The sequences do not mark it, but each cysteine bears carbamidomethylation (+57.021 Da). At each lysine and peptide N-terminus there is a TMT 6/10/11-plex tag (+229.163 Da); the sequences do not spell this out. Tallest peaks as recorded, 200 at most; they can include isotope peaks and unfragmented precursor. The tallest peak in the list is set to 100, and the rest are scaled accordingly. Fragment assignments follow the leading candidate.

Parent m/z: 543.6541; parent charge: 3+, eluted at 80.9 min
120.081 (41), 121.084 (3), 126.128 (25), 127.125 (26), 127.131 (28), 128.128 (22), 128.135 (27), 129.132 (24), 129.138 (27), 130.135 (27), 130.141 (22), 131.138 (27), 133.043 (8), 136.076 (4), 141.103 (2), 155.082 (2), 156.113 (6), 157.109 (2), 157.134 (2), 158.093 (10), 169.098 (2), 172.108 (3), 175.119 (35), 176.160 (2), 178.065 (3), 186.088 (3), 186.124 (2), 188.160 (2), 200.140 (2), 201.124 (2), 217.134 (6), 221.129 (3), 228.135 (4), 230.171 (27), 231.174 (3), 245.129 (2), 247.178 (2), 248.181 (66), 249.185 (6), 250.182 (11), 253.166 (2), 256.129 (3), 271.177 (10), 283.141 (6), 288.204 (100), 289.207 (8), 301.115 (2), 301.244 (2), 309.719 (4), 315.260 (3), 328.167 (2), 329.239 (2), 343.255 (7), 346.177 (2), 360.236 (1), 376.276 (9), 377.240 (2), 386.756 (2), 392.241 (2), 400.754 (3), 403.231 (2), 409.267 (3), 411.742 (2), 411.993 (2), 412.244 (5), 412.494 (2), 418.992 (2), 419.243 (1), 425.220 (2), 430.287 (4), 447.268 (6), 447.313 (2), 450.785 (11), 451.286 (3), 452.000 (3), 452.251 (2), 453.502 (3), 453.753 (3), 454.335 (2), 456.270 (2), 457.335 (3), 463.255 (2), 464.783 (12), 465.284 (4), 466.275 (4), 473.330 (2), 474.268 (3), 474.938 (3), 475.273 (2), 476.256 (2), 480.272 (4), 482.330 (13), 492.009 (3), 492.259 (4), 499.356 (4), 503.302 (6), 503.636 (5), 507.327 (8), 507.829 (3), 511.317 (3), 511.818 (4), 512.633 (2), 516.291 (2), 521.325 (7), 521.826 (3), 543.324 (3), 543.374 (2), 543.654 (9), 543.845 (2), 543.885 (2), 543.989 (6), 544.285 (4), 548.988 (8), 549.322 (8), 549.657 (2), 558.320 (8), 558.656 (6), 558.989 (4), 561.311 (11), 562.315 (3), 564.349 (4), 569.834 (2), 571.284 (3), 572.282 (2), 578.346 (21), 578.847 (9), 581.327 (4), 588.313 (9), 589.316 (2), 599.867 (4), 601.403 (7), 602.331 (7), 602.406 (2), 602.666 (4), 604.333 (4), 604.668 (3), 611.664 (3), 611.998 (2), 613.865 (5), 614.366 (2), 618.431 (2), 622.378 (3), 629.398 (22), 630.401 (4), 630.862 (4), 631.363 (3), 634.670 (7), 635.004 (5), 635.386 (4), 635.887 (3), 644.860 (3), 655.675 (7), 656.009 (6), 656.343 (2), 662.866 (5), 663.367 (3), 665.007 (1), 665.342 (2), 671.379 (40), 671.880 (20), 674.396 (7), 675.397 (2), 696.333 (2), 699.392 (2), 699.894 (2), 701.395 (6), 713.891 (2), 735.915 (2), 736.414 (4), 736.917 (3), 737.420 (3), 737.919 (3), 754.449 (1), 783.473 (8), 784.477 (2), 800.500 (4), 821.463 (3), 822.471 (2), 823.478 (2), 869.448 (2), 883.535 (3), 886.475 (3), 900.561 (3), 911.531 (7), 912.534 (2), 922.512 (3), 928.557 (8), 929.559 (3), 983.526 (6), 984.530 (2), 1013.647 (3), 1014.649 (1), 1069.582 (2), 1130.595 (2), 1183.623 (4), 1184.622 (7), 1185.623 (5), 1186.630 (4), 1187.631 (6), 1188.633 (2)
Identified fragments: 120.08 Imm-F, 121.08 Imm-F 13C, 126.13 reporter, 127.13 reporter, 127.13 reporter, 128.13 reporter, 128.14 reporter, 129.13 reporter, 129.14 reporter, 130.14 reporter, 130.14 reporter, 131.14 reporter, 155.08 internal-PG, 157.11 y1-H2O, 158.09 y1-NH3, 175.12 y1, 186.09 internal-GQ, 200.14 internal-LN-CO, 217.13 internal-FP-CO, 228.14 internal-LN, 230.17 cleaved tag, 231.17 cleaved tag 13C, 245.13 internal-FP, 250.18 b2(2+), 271.18 y2-NH3, 283.14 internal-PGQ, 288.20 y2, 289.21 y2 13C, 301.12 internal-NAD, 315.26 a1, 343.26 b1, 392.24 b5-NH3(2+), 400.75 b5(2+), 403.23 y3, 456.27 b6-NH3(2+), 464.78 b6(2+), 465.28 b6(2+) 13C, 474.27 y4, 482.33 b2-NH3, 499.36 b2, 521.33 b7(2+), 521.83 b7(2+) 13C, 543.65 prec(3+), 543.99 prec(3+) 13C, 569.83 b8-NH3(2+), 571.28 y5-NH3, 578.35 b8(2+), 578.85 b8(2+) 13C, 588.31 y5, 589.32 y5 13C, 613.87 b9(2+), 614.37 b9(2+) 13C, 618.43 a3, 629.40 b3-NH3, 630.40 b3-NH3 13C, 662.87 b10-NH3(2+), 663.37 b10-NH3(2+) 13C, 671.38 b10(2+), 671.88 b10(2+) 13C, 701.40 y6, 783.47 b5-NH3, 784.48 b5-NH3 13C, 800.50 b5, 869.45 y8-NH3, 886.48 y8, 900.56 a6, 911.53 b6-NH3, 912.53 b6-NH3 13C, 928.56 b6, 929.56 b6 13C, 983.53 y9, 984.53 y9 13C, 1130.60 y10
First choice: LRFPGQLNADLR (prob. 0.99)
Modified residues: only the fixed ones
Intensity explained: 62%
Bonds covered: 11 of 11
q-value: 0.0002

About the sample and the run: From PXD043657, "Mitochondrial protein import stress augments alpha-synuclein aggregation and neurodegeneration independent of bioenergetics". Biological source: Mus musculus. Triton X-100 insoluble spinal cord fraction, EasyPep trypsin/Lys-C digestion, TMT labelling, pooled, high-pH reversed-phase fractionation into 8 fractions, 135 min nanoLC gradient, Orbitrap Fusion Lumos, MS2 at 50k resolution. Conditions of this sample: material: spinal cord, Triton X-100 insoluble fraction; extract: 0.5% Triton X-100 insoluble fraction. The sample was digested using trypsin. Recorded on Orbitrap Fusion Lumos.